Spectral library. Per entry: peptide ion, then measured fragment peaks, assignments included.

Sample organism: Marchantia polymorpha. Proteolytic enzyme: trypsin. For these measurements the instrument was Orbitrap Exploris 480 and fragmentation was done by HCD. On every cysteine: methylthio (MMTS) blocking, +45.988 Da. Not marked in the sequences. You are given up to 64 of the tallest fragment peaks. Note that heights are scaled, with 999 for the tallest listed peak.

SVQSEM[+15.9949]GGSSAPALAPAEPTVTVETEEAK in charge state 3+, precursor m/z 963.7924
141.102	305	?
149.081	51	?
159.113	72	a2
169.097	698	b2-H2O
181.097	50	int. PT-H2O
187.107	94	b2
199.108	47	int. PT
201.087	44	int. AE
218.150	66	y2
240.134	86	int. APA
270.144	63	?
280.165	60	?
282.181	154	int. PAL
298.139	587	b3-NH3
315.165	84	b3
353.218	99	int. APAL
369.176	102	int. APAE
372.151	50	?
381.213	59	?
462.230	58	?
465.683	46	?
510.209	106	?
519.213	56	?
558.733	58	?
567.740	60	?
577.287	134	y5
595.306	63	int. PAEPTV
602.308	156	y11^2+
634.278	70	?
678.273	53	b6
706.322	161	y6
741.871	57	y14-H2O^2+
750.873	257	y14^2+
786.896	49	?
805.393	141	y7
833.305	87	?
879.354	76	b9
891.421	69	?
906.440	360	y8
924.462	48	?
948.375	53	b10-H2O
966.387	64	b10
986.459	61	?
1001.395	88	?
1005.515	110	y9
1019.405	237	b11-H2O
1037.419	216	b11
1106.558	100	y10
1183.524	90	?
1187.493	83	b13-H2O
1203.609	999	y11
1205.506	135	b13
1205.633	75	?
1283.594	58	?
1284.580	50	?
1332.654	155	y12
1341.594	164	?
1389.645	52	b15
1403.693	110	y13
1442.642	160	?
1482.726	49	y14-H2O
1500.741	737	y14
1555.725	55	?
1571.774	90	y15
Match confidence: 99%

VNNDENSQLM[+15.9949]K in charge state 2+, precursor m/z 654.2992
127.087	157	?
129.102	352	y1-H2O
130.086	265	y1-NH3
147.113	439	y1
169.097	524	?
173.128	185	?
184.071	121	int. NS-H2O
186.123	219	a2
197.092	444	b2-NH3
200.987	75	?
202.082	94	int. NS
212.066	122	?
212.138	84	?
214.118	999	b2
229.093	309	int. NN
230.077	159	int. ND
230.149	220	y2-CH4SO
276.137	130	y2-H2O
294.148	811	y2
311.135	112	b3-NH3
327.094	89	?
330.140	81	int. NSQ
343.234	187	y3-CH4SO
344.120	160	int. NND
359.118	128	int. NDE
407.231	610	y3
409.135	79	?
426.162	99	b4-NH3
428.140	88	?
443.189	92	b4
445.169	78	?
456.135	88	?
473.162	98	int. NNDE
517.279	102	y4-H2O
518.262	89	y4-NH3
525.246	169	?
535.290	192	y4
558.323	272	y5-CH4SO
577.561	79	?
578.734	101	?
600.280	150	?
621.828	81	?
622.321	488	y5
672.367	370	y6-CH4SO
719.337	85	y6-NH3
736.366	499	y6
801.409	348	y7-CH4SO
810.036	87	?
847.398	109	y7-H2O
865.407	425	y7
916.436	379	y8-CH4SO
980.431	527	y8
1013.459	105	?
1030.478	561	y9-CH4SO
1049.483	187	?
1077.451	169	y9-NH3
1094.479	620	y9
1107.413	104	?
1127.502	160	?
1144.518	176	y10-CH4SO
1155.489	133	?
1165.739	93	?
1208.529	170	y10
1219.493	171	?
Match confidence: 99%

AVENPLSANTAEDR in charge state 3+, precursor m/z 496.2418
120.065	58	?
131.081	50	int. SA-CO
136.076	57	?
143.118	999	a2
158.092	51	y1-NH3
159.076	39	int. SA
171.113	401	b2
173.092	31	int. TA
175.119	315	y1
181.061	37	?
183.113	36	int. LS-H2O
183.149	274	int. PL-CO
193.097	49	?
198.087	41	int. NT-H2O
199.071	54	?
201.123	193	int. LS
209.056	38	?
211.144	107	int. PL
212.103	46	int. NP
216.098	80	int. NT
226.082	118	int. EN-H2O
228.134	37	?
229.118	137	int. VE
244.093	187	int. EN
273.119	53	y2-NH3
280.166	78	int. PLS-H2O
290.145	200	y2
298.176	83	int. PLS
300.155	71	b3
308.160	36	?
323.135	51	int. ENP-H2O
325.187	38	int. NPL
341.144	43	int. ENP
344.157	48	y6-H2O^2+
369.177	40	?
369.212	36	int. PLSA
371.157	38	?
414.198	166	b4
419.188	244	y3
483.256	40	a5
490.225	317	y4
494.223	57	b5-NH3
511.250	87	b5
512.738	38	?
519.748	32	?
528.259	95	y10-H2O^2+
573.262	40	y5-H2O
591.272	218	y5
633.820	86	?
687.304	140	y6-H2O
688.294	100	y6-NH3
705.315	225	y6
758.343	120	y7-H2O
759.328	102	y7-NH3
776.352	122	y7
828.350	34	?
845.373	366	y8-H2O
846.363	277	y8-NH3
863.383	384	y8
958.458	84	y9-H2O
959.448	51	y9-NH3
976.468	51	y9
1055.511	63	y10-H2O
1073.518	54	y10
Match confidence: 99%

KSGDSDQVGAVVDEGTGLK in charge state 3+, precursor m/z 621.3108
129.054	131	?
129.065	102	int. GA
129.102	423	y1-H2O
130.086	72	y1-NH3
131.070	321	?
136.075	78	?
143.118	103	?
147.113	168	y1
149.081	195	?
171.149	156	?
183.112	55	?
204.134	80	?
205.106	53	?
215.102	57	int. VD
223.117	49	?
228.134	177	int. QV
245.076	48	int. DE
275.171	136	?
317.218	122	y3
359.653	80	b7^2+
377.671	48	?
386.676	58	?
388.181	64	b4
390.198	171	?
395.190	54	?
418.266	83	y4
437.698	132	b9^2+
473.215	58	b10^2+
475.287	246	y5
489.265	52	?
576.298	223	?
586.317	63	y6-H2O
590.242	199	b6
604.329	353	y6
607.268	211	?
615.297	92	?
698.335	170	?
700.287	79	b7-H2O
701.274	78	b7-NH3
701.346	49	y7-H2O
705.341	145	?
716.345	238	?
718.298	762	b7
719.359	895	y7
797.397	62	?
799.353	56	b8-H2O
806.388	267	?
815.414	210	?
817.367	165	b8
818.425	999	y8
857.366	92	b9-NH3
871.391	82	?
874.388	353	b9
917.501	253	?
919.472	142	?
927.419	87	b10-H2O
928.401	70	b10-NH3
943.472	161	?
945.425	737	b10
988.529	143	y10
1019.465	64	?
1044.496	193	b11
1045.554	429	y11
1047.536	51	?
Match confidence: 99%

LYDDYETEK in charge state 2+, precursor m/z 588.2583
129.102	79	y1-H2O
130.086	45	y1-NH3
136.069	14	?
136.075	999	Y immonium
143.118	32	?
147.113	94	y1
171.113	18	?
175.119	46	?
185.092	17	?
186.124	25	?
203.102	16	int. ET-CO
213.087	38	int. ET-H2O
229.129	14	?
231.097	31	int. ET
233.092	22	?
240.134	19	?
241.081	12	?
249.159	496	a2
251.102	187	int. YD-CO
251.118	14	?
258.144	41	y2-H2O
276.155	71	y2
277.154	56	b2
279.097	53	int. YD
293.113	51	int. YE
315.166	20	?
359.191	18	y3-H2O
362.202	15	?
376.149	20	int. YET-H2O
377.202	215	y3
394.124	96	int. YDD
394.159	14	int. YET
408.141	20	int. DYE
416.260	113	?
439.711	19	?
477.199	13	?
488.235	41	y4-H2O
491.178	16	?
495.172	16	?
506.243	63	y4
523.165	61	int. DDYE
525.233	18	?
606.203	39	?
624.212	32	?
638.320	19	?
639.321	28	?
669.308	137	y5
673.380	16	?
684.378	12	?
735.248	17	?
766.326	13	y6-H2O
767.360	16	?
768.364	22	?
769.271	15	?
784.335	121	y6
797.462	16	?
878.408	18	?
879.394	39	?
881.349	47	y7-H2O
896.420	13	?
899.361	477	y7
1004.500	19	?
1044.413	26	y8-H2O
1062.425	226	y8
Match confidence: 99%